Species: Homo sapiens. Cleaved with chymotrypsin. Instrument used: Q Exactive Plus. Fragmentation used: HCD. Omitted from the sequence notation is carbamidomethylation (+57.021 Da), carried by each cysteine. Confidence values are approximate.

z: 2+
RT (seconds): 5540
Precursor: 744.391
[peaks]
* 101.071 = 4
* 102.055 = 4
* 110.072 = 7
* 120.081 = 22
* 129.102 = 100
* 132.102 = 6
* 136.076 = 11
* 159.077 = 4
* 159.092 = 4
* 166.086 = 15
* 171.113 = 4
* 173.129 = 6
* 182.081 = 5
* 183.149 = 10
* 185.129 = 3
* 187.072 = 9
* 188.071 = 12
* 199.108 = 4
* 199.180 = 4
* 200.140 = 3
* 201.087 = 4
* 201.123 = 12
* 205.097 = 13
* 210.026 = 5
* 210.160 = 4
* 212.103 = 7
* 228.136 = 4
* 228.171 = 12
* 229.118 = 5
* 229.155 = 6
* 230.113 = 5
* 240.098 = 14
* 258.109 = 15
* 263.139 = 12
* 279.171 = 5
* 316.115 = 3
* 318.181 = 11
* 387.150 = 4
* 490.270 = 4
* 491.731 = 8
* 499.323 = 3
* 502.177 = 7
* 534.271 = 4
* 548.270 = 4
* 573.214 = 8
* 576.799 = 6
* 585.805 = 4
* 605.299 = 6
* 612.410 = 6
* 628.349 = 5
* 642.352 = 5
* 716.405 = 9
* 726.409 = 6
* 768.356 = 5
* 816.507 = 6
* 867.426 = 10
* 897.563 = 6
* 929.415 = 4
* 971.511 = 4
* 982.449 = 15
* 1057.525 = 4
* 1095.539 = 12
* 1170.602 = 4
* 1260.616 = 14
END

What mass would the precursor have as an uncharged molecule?
In daltons, 1486.767, from (m/z − 1.00728) × 2.

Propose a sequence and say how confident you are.
(+42.01)-GSAEDAVKEKLLW - very high, 99%

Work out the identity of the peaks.
E immonium (102.055), a2 (159.077), W immonium (159.092), b2 (187.072), y1 (205.097), a3 (230.113), b3-H2O (240.098), b3 (258.109), internal-AED (316.115), y2 (318.181), b4 (387.150), internal-KEKL (499.323), b5 (502.177), b6 (573.214), b11-H2O^2 (576.799), b11^2 (585.805), b12^2 (642.352), y6 (816.507), y7-H2O (897.563), b9 (929.415), b10 (1057.525), b11 (1170.602)

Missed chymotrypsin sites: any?
Missed cleavages: 2; C-terminal to L11 and L12.

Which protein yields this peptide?
Small G protein signaling modulator 2 (SGSM2, O43147), residues 2 to 14.

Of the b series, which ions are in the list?
b2, b3, b4, b5, b6, b9, b10, b11 and b12.